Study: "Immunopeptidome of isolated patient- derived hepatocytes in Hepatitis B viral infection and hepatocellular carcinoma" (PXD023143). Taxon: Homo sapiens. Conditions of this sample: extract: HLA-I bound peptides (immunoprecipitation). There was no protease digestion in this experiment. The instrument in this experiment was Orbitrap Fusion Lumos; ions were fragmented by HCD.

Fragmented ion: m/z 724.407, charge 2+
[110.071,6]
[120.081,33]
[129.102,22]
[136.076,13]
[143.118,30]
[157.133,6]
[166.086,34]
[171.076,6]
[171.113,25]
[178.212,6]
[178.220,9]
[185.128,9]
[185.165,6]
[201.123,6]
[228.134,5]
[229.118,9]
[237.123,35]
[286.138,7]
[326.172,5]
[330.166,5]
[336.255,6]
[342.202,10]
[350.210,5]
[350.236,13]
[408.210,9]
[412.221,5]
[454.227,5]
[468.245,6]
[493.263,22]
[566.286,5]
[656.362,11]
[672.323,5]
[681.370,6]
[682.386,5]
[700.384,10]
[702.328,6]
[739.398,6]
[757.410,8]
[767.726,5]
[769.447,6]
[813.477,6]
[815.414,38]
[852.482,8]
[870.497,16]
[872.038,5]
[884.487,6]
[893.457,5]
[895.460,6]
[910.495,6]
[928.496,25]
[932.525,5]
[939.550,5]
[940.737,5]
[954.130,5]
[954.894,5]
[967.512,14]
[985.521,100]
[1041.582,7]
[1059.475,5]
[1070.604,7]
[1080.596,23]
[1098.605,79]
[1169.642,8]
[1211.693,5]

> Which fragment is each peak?
| m/z | ion |
|---|---|
| 166.09 | y1+ +F |
| 237.12 | y2+ +A |
| 350.21 | y3+ +L |
| 171.11 | b2+ +AV |
| 656.36 | b6+ |
| 757.41 | b7+ +T |
| 870.50 | b8+ +I |
| 985.52 | b9+ +D |
| 493.26 | b9++ |
| 1098.61 | b10+ +L |
| 1211.69 | b11+ +L |
| 739.40 | b7-H2O+ |
| 852.48 | b8-H2O+ |
| 967.51 | b9-H2O+ |
| 1080.60 | b10-H2O+ |
| 143.12 | a2+ |
| 1070.60 | a10+ |
| 157.13 | int. LA-CO |
| 185.13 | int. LA |
| 201.12 | int. ID-CO |
| 229.12 | int. ID |
| 330.17 | int. TID |
| 342.20 | int. IDL |
| 120.08 | Imm-F |

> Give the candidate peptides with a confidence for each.
AVIDKETIDLLAF, 99%

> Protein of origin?
Splicing regulator SDE2 (SDE2, Q6IQ49), residues 378 to 390.